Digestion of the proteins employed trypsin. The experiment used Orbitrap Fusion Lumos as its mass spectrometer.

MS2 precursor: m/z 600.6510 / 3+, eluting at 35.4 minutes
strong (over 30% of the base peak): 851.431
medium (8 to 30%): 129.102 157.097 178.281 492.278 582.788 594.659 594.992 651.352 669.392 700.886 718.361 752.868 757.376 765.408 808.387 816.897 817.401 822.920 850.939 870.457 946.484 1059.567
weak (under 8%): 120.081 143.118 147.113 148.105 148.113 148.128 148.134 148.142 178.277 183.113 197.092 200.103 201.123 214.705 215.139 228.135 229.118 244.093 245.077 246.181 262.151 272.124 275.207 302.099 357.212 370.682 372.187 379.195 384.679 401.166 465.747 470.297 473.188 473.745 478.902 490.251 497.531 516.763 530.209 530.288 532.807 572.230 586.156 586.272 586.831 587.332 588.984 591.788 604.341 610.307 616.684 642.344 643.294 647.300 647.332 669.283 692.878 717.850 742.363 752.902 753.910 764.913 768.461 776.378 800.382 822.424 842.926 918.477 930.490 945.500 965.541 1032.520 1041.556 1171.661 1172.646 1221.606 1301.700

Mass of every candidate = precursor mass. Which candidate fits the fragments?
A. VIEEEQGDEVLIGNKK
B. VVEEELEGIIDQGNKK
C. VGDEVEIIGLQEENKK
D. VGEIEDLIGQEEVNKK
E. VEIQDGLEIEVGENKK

C fits best. Matched b and y ions per candidate: 3 for A, 4 for B, 12 for C, 6 for D and 4 for E.

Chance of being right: 0.99
Explained peaks: [(129.102, "a2+"), (147.113, "y1+"), (157.097, "b2+"), (272.124, "b3+"), (275.207, "y2+"), (379.195, "y6-H2O++"), (401.166, "b4+"), (642.344, "y11-NH3++"), (647.332, "y5+"), (742.363, "b7+"), (757.376, "y6-H2O+"), (764.913, "y13++"), (822.424, "y14++"), (850.939, "y15++"), (945.500, "y8+"), (1041.556, "y9-NH3+"), (1171.661, "y10+")]